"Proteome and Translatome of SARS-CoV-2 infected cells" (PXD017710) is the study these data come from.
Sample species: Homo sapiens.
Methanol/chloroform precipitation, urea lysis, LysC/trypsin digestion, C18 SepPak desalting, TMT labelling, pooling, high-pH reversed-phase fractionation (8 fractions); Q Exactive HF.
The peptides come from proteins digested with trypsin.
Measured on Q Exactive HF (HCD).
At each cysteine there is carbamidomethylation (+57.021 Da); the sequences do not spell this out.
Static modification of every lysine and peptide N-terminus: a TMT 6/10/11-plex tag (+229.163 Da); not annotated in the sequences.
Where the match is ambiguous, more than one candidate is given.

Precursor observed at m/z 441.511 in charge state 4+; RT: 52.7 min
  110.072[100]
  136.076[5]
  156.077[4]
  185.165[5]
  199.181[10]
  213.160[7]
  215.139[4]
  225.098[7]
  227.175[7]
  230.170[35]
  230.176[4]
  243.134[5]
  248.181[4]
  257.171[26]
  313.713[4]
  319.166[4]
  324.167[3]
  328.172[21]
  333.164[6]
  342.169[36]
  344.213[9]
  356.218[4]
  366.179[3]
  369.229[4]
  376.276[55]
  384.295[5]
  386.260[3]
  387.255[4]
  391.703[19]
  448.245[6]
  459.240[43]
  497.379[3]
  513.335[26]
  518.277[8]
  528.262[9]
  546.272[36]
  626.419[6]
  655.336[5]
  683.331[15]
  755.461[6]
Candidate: NDSHVLIELHK 0.99
Mods: only the fixed ones
Cleavages seen: 10 of 10
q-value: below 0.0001
Observed mass: 1762.015 Da
Residues whose order the peaks leave open: none
Fragment matches:
110.072,immonium H
185.165,internal VL-CO
199.181,internal LI-CO
213.160,internal VL
215.139,internal IE-CO
225.098,internal SH
227.175,internal LI
230.170,intact tag
243.134,internal IE
257.171,y2²⁺
313.713,y3²⁺
324.167,internal SHV
333.164,b4-H2O²⁺
342.169,b4²⁺
344.213,b1
356.218,internal LIE
369.229,y4-H2O²⁺
376.276,y1
391.703,b5²⁺
448.245,b6²⁺
459.240,b2
513.335,y2
518.277,a3
528.262,b3-H2O
546.272,b3
626.419,y3
655.336,a4
683.331,b4
755.461,y4